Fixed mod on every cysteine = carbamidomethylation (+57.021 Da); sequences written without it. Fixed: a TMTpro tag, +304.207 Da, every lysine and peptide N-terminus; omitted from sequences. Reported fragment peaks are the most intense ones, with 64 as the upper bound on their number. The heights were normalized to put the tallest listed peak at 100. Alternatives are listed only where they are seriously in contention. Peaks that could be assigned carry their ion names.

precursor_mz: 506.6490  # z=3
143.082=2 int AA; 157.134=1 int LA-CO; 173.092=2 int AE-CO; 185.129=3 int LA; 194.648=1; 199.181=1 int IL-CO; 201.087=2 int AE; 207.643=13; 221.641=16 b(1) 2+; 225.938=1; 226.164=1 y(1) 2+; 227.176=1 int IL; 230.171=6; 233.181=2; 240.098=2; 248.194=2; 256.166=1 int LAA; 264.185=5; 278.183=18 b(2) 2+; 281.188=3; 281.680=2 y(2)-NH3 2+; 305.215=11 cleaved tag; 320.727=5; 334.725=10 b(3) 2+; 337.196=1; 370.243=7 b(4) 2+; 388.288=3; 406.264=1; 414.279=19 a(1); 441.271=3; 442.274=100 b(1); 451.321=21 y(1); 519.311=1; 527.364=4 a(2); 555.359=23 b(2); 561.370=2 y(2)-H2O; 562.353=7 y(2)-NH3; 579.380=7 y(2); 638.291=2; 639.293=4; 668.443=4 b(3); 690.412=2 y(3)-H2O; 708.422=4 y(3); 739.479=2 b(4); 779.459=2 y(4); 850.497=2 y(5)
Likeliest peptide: HILAAEQK (prob. 99%)
Modified residues: only the fixed ones; Precursor error: +1.9 ppm; Bond coverage: 7 of 7; Source protein: Exocyst complex component 5 (Exoc5, P97878); Organism: Rattus norvegicus; Neutral mass: 1516.925 Da; Stretches of unproven order: none

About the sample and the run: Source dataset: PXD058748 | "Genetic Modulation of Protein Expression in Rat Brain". The sample under study is from Rattus norvegicus. Digestion of the proteins employed trypsin. The instrument in this experiment was Orbitrap Fusion; ions were fragmented by HCD.